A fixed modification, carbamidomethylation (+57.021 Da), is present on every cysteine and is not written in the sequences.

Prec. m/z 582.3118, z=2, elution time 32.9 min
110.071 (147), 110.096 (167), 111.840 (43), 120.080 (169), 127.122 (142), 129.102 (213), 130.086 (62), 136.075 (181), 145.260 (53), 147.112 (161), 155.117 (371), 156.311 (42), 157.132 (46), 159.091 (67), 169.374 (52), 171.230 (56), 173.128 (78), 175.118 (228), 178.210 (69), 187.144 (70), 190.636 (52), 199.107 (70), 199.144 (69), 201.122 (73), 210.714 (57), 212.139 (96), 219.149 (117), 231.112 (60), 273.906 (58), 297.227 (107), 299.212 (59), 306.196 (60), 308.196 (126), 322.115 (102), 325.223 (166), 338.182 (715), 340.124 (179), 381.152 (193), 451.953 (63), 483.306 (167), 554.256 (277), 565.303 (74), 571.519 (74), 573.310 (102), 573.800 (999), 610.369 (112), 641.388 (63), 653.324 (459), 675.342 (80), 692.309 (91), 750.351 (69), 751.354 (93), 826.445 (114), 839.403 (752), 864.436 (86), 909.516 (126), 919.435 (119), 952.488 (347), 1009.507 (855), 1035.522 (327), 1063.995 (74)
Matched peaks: 573.800 = precursor-NH3(2+), 1009.507 = y(8), 839.403 = y(6), 338.182 = y(2), 653.324 = y(5), 155.117 = b(1), 952.488 = y(7), 554.256 = y(4), 175.118 = y(1), 136.075 = imm(Y), 325.223 = b(3), 127.122 = a(1), 308.196 = b(3)-NH3, 826.445 = b(7), 610.369 = b(5), 297.227 = a(3), 573.310 = precursor-H2O(2+), 212.139 = b(2), 159.091 = imm(W)
Leading candidate: [Delta:H(2)C(2)]-KGLWVSEYR
Estimated confidence: 0.90
Could also be: none
PTMs: an acetaldehyde adduct on the N-terminus
Calculated mass: 1162.6135 Da
Precursor mass error: -3.8 ppm
Share of listed intensity explained: 60%
From protein: Uncharacterized protein (Fjoh_0504, A5FMM2)
Residues: 240-248
Stretches of unproven order: S6-E7

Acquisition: Source species: Flavobacterium johnsoniae UW101. Recorded for this sample: strain: UW101; extract: SDS-PAGE gel bands, trypsin digest. Proteolysis: trypsin. Note that the instrument was Orbitrap Fusion Lumos.